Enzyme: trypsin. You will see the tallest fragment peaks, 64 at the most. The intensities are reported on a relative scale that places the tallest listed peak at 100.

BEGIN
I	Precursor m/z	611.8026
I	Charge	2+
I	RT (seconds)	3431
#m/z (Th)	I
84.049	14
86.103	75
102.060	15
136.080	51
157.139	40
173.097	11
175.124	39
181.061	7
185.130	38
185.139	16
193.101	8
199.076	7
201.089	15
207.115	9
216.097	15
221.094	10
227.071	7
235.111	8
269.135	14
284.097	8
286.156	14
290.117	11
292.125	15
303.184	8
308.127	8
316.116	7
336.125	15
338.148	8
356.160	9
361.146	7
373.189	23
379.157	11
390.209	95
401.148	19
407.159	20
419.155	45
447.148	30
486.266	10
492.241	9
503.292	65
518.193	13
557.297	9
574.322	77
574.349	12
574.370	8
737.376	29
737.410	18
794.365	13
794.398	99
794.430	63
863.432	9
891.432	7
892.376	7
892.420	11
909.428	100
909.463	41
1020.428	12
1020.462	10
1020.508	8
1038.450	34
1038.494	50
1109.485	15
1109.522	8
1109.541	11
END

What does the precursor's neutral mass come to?
Result 1221.591 Da; calc: (m/z − 1.00728) × 2.

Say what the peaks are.
- 185.130: b2
- 286.156: y2-NH3
- 316.116: int AEN[Deamidated]
- 373.189: y3-NH3
- 390.209: y3
- 407.159: int N[Deamidated]GYA
- 486.266: y4-NH3
- 503.292: y4
- 557.297: y5-NH3
- 574.322: y5
- 794.430: y7
- 891.432: y8-H2O
- 892.420: y8-NH3
- 909.428: y8
- 1020.462: y9-H2O
- 1038.494: y9
- 1109.522: y10

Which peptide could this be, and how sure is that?
LAEN[Deamidated]GYAISQR
Posterior probability: 0.95

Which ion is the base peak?
m/z 909.428 represents y8, namely the last 8 residues (NGYAISQR), charge 1+.

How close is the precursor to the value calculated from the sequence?
-6.8 ppm, based on a calculated m/z of 611.8068.

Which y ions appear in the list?
y3, y4, y5, y7, y8, y9 and y10.